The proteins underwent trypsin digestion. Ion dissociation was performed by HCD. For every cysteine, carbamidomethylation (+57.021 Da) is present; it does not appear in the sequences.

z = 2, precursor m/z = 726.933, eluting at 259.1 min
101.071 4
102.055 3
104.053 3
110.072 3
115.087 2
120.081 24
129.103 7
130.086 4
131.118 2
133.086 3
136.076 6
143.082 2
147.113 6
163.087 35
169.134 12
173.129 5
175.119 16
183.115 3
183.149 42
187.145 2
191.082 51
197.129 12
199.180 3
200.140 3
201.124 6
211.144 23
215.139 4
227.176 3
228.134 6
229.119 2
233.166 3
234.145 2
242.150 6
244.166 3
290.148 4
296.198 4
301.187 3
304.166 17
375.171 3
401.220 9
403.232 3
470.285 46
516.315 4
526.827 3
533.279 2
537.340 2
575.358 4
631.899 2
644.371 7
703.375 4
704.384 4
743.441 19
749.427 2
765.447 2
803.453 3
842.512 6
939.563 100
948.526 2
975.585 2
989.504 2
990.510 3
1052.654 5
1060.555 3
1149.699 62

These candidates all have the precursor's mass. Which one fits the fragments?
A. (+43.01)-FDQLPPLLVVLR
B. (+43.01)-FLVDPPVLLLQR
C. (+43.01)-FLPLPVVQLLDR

C
A count of matched b and y ions gives 3 for A, 7 for B and 17 for C.

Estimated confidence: 99%
Peak identities: 101.071 imm Q | 120.081 imm F | 163.087 a1 | 169.134 internal-PV-CO | 175.119 y1 | 183.149 internal-LP-CO | 191.082 b1 | 197.129 internal-PV | 199.180 internal-LL-CO | 200.140 internal-VQ-CO | 201.124 internal-LD-CO | 211.144 internal-LP | 227.176 internal-LL | 228.134 internal-VQ | 229.119 internal-LD | 242.150 internal-QL | 290.148 y2 | 296.198 internal-PVV | 304.166 b2 | 401.220 b3 | 403.232 y3 | 470.285 y8^2+ | 516.315 y4 | 526.827 y9^2+ | 537.340 internal-PVVQL | 575.358 y10^2+ | 631.899 y11^2+ | 644.371 y5 | 743.441 y6 | 842.512 y7 | 939.563 y8 | 1052.654 y9 | 1149.699 y10